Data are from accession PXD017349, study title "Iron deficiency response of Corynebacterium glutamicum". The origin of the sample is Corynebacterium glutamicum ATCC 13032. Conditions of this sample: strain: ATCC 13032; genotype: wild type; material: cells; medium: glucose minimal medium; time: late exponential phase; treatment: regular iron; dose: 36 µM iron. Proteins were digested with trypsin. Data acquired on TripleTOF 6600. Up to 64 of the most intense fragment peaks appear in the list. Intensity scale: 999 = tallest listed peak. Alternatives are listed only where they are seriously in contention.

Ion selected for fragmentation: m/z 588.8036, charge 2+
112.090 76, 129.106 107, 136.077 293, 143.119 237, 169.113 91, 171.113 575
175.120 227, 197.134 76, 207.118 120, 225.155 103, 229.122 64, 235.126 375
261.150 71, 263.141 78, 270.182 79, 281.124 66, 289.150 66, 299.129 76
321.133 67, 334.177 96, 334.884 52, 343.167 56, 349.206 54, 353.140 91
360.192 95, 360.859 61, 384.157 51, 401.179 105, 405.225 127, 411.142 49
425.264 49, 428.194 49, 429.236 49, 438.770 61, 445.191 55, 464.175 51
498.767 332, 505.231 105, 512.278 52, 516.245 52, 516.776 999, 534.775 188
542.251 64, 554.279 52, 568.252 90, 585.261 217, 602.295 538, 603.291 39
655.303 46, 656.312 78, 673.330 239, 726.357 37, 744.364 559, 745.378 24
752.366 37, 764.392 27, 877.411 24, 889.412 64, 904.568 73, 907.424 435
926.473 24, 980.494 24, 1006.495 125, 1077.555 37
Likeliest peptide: VAVYAAPSNER
Estimated confidence: firm
Modified residues: none
Mass error: -0.7 ppm
Explained intensity: 48%
Backbone bonds with an ion: 7 of 10
Species: Corynebacterium glutamicum
Peaks accounted for: 175.120 y1+, 505.231 y4+, 602.295 y5+, 673.330 y6+, 744.364 y7+, 907.424 y8+, 1006.495 y9+, 171.113 b2+, 270.182 b3+, 401.179 y3-NH3+, 585.261 y5-NH3+, 656.312 y6-NH3+, 726.357 y7-H2O+, 889.412 y8-H2O+, 143.119 a2+, 263.141 VY internal, 334.177 AVY internal, 136.077 imm(Y)